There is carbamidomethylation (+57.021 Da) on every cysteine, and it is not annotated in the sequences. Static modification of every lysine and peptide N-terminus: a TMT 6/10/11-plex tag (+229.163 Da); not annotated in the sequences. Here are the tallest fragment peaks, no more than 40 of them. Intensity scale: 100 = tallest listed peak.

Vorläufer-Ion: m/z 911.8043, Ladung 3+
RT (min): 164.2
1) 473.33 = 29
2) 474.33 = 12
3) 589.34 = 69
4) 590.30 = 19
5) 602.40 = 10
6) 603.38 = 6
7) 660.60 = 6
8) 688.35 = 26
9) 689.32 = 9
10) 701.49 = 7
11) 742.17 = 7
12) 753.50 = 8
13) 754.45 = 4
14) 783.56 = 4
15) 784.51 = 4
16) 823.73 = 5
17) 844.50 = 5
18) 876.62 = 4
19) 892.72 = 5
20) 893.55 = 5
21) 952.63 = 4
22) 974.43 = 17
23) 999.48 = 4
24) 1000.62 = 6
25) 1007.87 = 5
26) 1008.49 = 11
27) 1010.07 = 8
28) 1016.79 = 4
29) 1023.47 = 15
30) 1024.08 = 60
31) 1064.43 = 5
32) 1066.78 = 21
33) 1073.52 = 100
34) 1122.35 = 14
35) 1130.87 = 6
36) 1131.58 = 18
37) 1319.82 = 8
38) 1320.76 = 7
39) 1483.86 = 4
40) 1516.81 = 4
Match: QLGPQPQDIIYYEDGVVPTTDR
Match probability: 0.90
PTMs: only the fixed ones
Elemental formula: C119[13C]4H190N29[15N]O40
Calculated monoisotopic mass: 2732.3860 Da
Error: +1.8 ppm
Intensity explained: 53%
Backbone bonds with an ion: 8 of 21
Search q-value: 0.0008
Observed mass: 2732.391 Da
Stretches of unproven order: Q1-Q5, P6-I10, E13-D14, P18-R22
Assigned peaks:
ion	m/z
y5	589.34
y5 iso1	590.30
y6	688.35
y6 iso1	689.32
b11++	742.17
b5	753.50
b5 iso1	754.45
b12++	823.73
y8	844.50
b15++	974.43
b16++	1023.47
b17++	1073.52
b10	1319.82
b10 iso1	1320.76

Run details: Species of origin: Homo sapiens. Conditions of this sample: run type: fraction series; strain: Jurkat; material: cells; health: T-cell acute lymphoblastic leukemia cell line; time: 4 hours; tmt channels: vehicle (DMSO) x3, ALV1 1 µM, ALV2 1 µM; fraction: 7. The enzyme used for digestion was trypsin. Run on Orbitrap Fusion Lumos, fragmented with CID. Fragment m/z values are accurate only to about 0.5.